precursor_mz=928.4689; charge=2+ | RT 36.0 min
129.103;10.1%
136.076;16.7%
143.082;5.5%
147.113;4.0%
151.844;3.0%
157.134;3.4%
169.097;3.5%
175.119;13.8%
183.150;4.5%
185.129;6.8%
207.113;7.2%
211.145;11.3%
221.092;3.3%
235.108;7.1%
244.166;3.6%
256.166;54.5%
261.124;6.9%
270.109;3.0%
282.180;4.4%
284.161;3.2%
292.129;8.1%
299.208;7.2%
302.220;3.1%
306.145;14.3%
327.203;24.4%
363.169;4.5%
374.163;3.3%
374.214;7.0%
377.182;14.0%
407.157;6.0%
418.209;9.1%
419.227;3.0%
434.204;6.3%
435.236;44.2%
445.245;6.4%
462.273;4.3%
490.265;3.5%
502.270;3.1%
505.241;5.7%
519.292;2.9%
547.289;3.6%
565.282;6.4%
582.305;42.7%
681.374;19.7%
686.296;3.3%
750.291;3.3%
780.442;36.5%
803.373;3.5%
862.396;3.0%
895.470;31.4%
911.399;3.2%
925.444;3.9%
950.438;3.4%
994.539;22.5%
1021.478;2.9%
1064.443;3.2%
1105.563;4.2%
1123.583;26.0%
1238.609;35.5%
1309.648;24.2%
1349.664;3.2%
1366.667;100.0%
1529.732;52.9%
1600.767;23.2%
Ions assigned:
y1	175.119
y3	435.236
y4	582.305
y5	681.374
y6	780.442
y7	895.470
y8	994.539
y9	1123.583
y10	1238.609
y11	1309.648
y12	1366.667
y13	1529.732
y14	1600.767
b2	143.082
b3	256.166
b4	327.203
b5	490.265
b6	547.289
b9	862.396
y3-17	418.209
y4-17	565.282
y9-18	1105.563
a4	299.208
a5	462.273
a6	519.292
internal AI-28	157.134
internal AI	185.129
internal AY-28	207.113
internal YG	221.092
internal AY	235.108
internal PY	261.124
internal AYG	292.129
internal AYGA	363.169
internal YGAD	407.157
internal AIAY	419.227
imm(Y)	136.076
Shortlist:
1) AAIAYGADEVDVVFPYR [secure]
Elemental formula: C86H126N20O26 | Precursor error: +4.3 ppm | Intensity explained: 82% | Bonds covered: 14 of 16 | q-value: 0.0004

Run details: The protease here was trypsin. MS instrument: Q Exactive HF | fragmentation: HCD.